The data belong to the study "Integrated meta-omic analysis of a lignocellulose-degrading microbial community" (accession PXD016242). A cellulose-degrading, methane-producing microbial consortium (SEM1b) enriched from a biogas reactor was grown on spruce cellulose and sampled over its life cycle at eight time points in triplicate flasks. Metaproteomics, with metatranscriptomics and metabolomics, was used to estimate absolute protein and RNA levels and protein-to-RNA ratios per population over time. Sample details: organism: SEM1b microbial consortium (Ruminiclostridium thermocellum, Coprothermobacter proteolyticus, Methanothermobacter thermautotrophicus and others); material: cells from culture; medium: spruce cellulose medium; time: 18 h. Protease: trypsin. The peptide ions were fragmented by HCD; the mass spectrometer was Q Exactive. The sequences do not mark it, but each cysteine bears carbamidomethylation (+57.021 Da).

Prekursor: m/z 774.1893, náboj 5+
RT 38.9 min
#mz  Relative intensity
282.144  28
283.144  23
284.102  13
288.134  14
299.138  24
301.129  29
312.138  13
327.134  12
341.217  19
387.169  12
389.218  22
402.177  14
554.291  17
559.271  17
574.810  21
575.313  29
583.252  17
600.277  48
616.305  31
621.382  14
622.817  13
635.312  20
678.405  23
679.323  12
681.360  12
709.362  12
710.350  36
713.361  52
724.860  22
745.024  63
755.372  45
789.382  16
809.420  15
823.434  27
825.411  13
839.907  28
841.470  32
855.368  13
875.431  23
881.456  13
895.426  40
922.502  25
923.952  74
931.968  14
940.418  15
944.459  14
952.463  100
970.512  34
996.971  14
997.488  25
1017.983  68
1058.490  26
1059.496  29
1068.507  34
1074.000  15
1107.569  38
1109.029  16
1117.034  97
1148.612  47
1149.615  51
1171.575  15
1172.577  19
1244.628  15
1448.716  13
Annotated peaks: 288.134 -> internal TW | 301.129 -> internal WN | 387.169 -> internal PTMG | 389.218 -> b3 | 402.177 -> internal TWN | 554.291 -> y9++ | 600.277 -> internal PTTWN | 616.305 -> y16+++ | 621.382 -> y5 | 622.817 -> y10++ | 635.312 -> y17+++ | 678.405 -> y6 | 710.350 -> b6 | 713.361 -> internal PTTWNI | 724.860 -> y12++ | 745.024 -> y20+++ | 789.382 -> y13++ | 823.434 -> b7 | 839.907 -> y14++ | 841.470 -> y7 | 875.431 -> y15++ | 922.502 -> b8 | 923.952 -> y16++ | 952.463 -> y17++ | 970.512 -> y8 | 1017.983 -> y18++ | 1059.496 -> y19-H2O++ | 1068.507 -> y19++ | 1107.569 -> y9 | 1117.034 -> y20++ | 1244.628 -> y10 | 1448.716 -> y12
Putative IDs:
* IQFYSALVPTTWNIPTMGPATEGFHHEYGPHVIR [99%]
Mods: none
Monoisotopic mass: 3865.9039 Da
Bond coverage: 19 of 33
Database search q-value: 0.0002
Stretches of unproven order: I1-F3, Y4-A6, P9-I14, G23-F24, P30-R34